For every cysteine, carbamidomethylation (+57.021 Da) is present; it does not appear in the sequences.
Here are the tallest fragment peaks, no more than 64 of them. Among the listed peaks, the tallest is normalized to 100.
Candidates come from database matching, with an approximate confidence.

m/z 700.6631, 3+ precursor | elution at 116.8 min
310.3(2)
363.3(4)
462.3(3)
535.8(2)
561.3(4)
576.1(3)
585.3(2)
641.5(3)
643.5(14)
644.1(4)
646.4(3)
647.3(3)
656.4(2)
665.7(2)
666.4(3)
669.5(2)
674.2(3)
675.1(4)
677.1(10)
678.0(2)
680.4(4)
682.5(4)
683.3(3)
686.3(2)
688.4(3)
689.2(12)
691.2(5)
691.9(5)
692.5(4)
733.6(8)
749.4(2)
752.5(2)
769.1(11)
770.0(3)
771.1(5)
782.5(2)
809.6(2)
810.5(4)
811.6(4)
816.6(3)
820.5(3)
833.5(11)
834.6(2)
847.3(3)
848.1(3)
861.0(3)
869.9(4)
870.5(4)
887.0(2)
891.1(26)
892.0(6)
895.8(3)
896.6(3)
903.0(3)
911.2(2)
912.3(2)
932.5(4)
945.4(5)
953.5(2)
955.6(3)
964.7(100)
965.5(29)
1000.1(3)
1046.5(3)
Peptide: TAFDEAIAQLDAGKEDDYK [0.99]
Modified residues: none; Error: -1.0 ppm; Share of listed intensity explained: 47%; Neutral mass: 2098.967 Da; Order not fixed by the main ion series: A8-D17, Y18-K19
Peak annotations:
310.3(2) y2
363.3(4) none
462.3(3) none
535.8(2) none
561.3(4) none
576.1(3) none
585.3(2) none
641.5(3) none
643.5(14) b13-H2O 2+ or y17 3+
644.1(4) none
646.4(3) none
647.3(3) none
656.4(2) none
665.7(2) none
666.4(3) none
669.5(2) none
674.2(3) none
675.1(4) none
677.1(10) y12 2+
678.0(2) none
680.4(4) none
682.5(4) none
683.3(3) none
686.3(2) none
688.4(3) none
689.2(12) none
691.2(5) none
691.9(5) none
692.5(4) none
733.6(8) y13 2+
749.4(2) none
752.5(2) none
769.1(11) y14 2+
770.0(3) none
771.1(5) none
782.5(2) none
809.6(2) none
810.5(4) none
811.6(4) none
816.6(3) none
820.5(3) none
833.5(11) y15 2+
834.6(2) none
847.3(3) none
848.1(3) none
861.0(3) none
869.9(4) none
870.5(4) none
887.0(2) none
891.1(26) y16 2+
892.0(6) none
895.8(3) none
896.6(3) none
903.0(3) none
911.2(2) none
912.3(2) none
932.5(4) none
945.4(5) none
953.5(2) none
955.6(3) none
964.7(100) y17 2+
965.5(29) none
1000.1(3) y18 2+
1046.5(3) none

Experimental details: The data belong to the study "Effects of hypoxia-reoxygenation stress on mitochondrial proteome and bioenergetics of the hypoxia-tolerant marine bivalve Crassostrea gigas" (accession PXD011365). Sample: Magallana gigas. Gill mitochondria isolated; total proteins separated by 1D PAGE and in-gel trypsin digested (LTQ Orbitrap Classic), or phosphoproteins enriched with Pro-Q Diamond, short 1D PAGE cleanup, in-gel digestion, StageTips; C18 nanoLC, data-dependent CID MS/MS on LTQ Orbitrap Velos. Sample details: material: gill mitochondria; extract: phosphoprotein-enriched mitochondrial proteins. The sample was digested using trypsin. Fragmentation technique: CID. Fragment masses are of low resolution, good to about 0.5 m/z.